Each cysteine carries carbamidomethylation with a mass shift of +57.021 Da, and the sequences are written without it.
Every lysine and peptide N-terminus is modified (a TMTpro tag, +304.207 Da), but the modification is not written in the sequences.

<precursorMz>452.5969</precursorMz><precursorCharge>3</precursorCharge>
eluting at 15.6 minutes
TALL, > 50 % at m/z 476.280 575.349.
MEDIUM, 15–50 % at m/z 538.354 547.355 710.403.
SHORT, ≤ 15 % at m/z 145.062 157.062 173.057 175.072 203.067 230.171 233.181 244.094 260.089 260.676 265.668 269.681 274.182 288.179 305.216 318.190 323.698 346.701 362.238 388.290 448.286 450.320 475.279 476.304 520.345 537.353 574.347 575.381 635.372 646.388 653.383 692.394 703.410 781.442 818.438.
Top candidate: GNVAGDSK 99%
PTMs: only the fixed ones | Calculated monoisotopic mass: 1354.7702 Da | Precursor mass error: -1.0 ppm | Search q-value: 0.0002 | Source protein: Elongation factor 1-alpha 1 (Eef1a1, P10126) | Protein positions: 323-330 | Species: Mus musculus | Stretches of unproven order: S7-K8
Matched peaks: 145.062 [GD-CO internal]; 173.057 [GD internal]; 175.072 [DS-CO internal]; 203.067 [DS internal]; 244.094 [AGD internal]; 260.089 [GDS internal]; 260.676 [y2-H2O^2]; 269.681 [y2^2]; 305.216 [whole tag]; 318.190 [y3-H2O^2]; 346.701 [y4-H2O^2]; 362.238 [b1]; 448.286 [a2]; 476.280 [b2]; 520.345 [y2-H2O]; 538.354 [y2]; 547.355 [a3]; 575.349 [b3]; 635.372 [y3-H2O]; 646.388 [b4]; 653.383 [y3]; 692.394 [y4-H2O]; 703.410 [b5]; 710.403 [y4]; 781.442 [y5]; 818.438 [b6]

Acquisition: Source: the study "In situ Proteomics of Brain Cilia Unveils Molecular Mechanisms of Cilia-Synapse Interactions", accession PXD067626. The sample was sourced from Mus musculus. Conditions of this sample: extract: streptavidin-enriched biotinylated proteins; fraction: fraction 5. The protease here was trypsin. Fragmentation type: HCD.